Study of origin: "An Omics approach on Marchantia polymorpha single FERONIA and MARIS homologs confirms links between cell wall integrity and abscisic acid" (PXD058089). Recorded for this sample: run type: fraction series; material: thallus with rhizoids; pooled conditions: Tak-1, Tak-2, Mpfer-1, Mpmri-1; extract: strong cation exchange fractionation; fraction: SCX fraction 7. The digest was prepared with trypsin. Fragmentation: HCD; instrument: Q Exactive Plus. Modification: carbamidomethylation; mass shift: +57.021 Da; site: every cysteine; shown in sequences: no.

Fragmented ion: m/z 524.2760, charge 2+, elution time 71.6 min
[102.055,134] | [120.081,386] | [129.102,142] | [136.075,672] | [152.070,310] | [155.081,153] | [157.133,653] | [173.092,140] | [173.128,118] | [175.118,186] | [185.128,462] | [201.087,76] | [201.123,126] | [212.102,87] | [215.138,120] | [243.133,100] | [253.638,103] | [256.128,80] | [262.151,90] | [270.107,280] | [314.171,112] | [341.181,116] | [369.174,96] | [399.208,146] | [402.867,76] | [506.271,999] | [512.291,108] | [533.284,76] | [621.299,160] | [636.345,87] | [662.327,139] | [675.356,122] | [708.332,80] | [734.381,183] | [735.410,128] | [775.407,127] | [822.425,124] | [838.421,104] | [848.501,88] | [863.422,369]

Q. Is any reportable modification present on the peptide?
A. None.

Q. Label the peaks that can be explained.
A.
y1 +R 175.118
y4 +PSF 506.271
y4(2+) 253.638
y5 +D 621.299
y6 +L 734.381
y7 +E 863.422
b2 +AL 185.128
b3 +E 314.171
a2 157.133
LE-28 internal 215.138
LE internal 243.133
Imm-E 102.055
Imm-F 120.081

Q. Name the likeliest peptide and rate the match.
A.
1. ALELDPSFR [confident]

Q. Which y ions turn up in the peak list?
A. y1, y4, y5, y6 and y7.

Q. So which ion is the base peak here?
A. m/z 506.271 is labelled y4, which refers to the last 4 residues (PSFR), charge 1+.